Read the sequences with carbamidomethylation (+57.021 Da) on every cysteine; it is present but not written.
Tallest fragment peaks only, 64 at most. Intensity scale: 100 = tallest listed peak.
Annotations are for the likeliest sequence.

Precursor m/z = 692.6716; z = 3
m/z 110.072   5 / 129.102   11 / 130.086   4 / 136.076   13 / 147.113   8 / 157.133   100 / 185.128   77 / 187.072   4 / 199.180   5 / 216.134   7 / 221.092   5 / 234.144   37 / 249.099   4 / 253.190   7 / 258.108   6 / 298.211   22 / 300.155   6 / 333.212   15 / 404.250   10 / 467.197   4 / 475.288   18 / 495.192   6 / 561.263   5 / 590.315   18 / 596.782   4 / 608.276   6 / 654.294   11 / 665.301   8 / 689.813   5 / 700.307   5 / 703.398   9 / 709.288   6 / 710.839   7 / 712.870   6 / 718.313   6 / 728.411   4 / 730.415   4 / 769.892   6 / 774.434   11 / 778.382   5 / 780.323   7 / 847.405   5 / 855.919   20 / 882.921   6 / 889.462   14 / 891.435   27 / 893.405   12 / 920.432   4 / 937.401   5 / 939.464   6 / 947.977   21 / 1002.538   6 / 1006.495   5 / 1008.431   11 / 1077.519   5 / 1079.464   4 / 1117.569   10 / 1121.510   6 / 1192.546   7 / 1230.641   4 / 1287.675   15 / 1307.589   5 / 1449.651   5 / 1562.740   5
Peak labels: 136.076 is immonium Y, 129.102 is y1-H2O, 147.113 is y1, 882.921 is b16-H2O(2+), 718.313 is b7-H2O, 110.072 is immonium H, 920.432 is b9, 249.099 is b2, 130.086 is y1-NH3
Best match: (-17.03)-QHIGDTTLAEYQTIIDM(+15.99)K
How sure: 50%
Not ruled out: VEWDADGCTAPLESLVVSK (15%)
Different peptides fit this precursor.
Neutral mass: 2074.993 Da

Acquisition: The sample was digested using trypsin. The measurements used Q Exactive as the mass spectrometer and HCD for fragmentation.